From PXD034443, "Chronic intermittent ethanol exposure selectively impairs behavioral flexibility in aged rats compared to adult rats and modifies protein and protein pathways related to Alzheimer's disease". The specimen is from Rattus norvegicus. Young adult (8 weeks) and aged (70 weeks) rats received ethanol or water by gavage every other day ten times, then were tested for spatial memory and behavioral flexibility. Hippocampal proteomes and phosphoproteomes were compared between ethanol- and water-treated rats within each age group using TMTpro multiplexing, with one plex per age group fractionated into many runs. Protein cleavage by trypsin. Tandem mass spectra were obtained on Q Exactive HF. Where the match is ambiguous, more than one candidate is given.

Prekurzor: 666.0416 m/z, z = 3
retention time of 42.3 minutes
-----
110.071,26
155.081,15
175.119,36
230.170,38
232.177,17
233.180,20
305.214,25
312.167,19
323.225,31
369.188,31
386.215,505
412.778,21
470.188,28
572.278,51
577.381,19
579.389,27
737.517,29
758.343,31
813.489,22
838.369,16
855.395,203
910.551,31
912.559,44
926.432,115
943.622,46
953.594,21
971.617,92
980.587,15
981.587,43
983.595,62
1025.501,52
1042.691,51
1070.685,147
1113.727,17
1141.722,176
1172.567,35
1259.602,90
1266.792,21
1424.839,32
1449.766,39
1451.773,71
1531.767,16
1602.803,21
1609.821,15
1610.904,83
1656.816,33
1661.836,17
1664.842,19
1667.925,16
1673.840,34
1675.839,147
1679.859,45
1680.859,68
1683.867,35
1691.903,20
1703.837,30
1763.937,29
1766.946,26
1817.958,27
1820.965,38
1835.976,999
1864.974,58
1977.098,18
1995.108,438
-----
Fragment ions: 386.215 (y4) | 855.395 (y9) | 1141.722 (b5) | 1070.685 (b4) | 926.432 (y10) | 971.617 (b3) | 1259.602 (y13) | 1610.904 (b10) | 1025.501 (y11) | 1042.691 (a4) | 572.278 (y6) | 943.622 (a3) | 175.119 (y1) | 1172.567 (y12) | 1424.839 (b8) | 369.188 (y4-17) | 758.343 (y8) | 737.517 (b1) | 470.188 (internal-PGEAD) | 305.214 (whole tag) | 412.778 (b2^2) | 312.167 (y3-17) | 1113.727 (a5) | 838.369 (y9-17) | 1667.925 (b11)
Leading candidate: [TMTpro]-K[TMTpro]SFVAPGEADGPGR
P(correct): 99%
Explained intensity: 42% | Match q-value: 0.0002 | Observed mass: 1995.103 Da | Order taken from the database: G7-E8, A9-D10, P12-G13